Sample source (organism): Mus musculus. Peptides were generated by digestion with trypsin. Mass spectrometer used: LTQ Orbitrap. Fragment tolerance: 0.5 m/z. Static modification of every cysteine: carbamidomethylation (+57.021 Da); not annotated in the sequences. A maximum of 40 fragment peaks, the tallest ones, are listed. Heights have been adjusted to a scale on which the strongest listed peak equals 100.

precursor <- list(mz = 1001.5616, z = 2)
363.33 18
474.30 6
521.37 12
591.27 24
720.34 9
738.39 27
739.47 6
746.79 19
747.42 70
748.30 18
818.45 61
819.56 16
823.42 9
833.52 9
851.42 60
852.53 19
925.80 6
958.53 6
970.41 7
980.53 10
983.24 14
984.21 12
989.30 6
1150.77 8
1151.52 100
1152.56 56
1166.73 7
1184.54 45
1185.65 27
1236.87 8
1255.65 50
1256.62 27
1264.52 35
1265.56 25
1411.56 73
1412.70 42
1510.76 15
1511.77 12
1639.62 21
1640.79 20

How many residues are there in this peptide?
17 residues in total.

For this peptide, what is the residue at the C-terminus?
Lysine [K].

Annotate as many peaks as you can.
363.33 (y3) | 474.30 (b4-H2O) | 521.37 (y5) | 591.27 (b5) | 720.34 (b6-H2O) | 738.39 (b6) | 739.47 (b6 isotope) | 747.42 (y7) | 748.30 (y7 isotope) | 818.45 (y8) | 819.56 (y8 isotope) | 823.42 (a7) | 833.52 (b7-H2O) | 851.42 (b7) | 852.53 (b7 isotope) | 970.41 (a8) | 980.53 (b8-H2O) | 1151.52 (y10) | 1152.56 (y10 isotope) | 1166.73 (b9-H2O) | 1184.54 (b9) | 1185.65 (b9 isotope) | 1255.65 (b10) | 1256.62 (b10 isotope) | 1264.52 (y11) | 1265.56 (y11 isotope) | 1411.56 (y12) | 1412.70 (y12 isotope) | 1510.76 (y13) | 1511.77 (y13 isotope)

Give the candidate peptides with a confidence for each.
K[Label:13C(6)]EDLVFIFWAPESAPLK[Label:13C(6)]
Estimated confidence: 0.99

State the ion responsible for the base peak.
Identity of m/z 1151.52: y10 - the last 10 residues (FWAPESAPLK), charge 1+.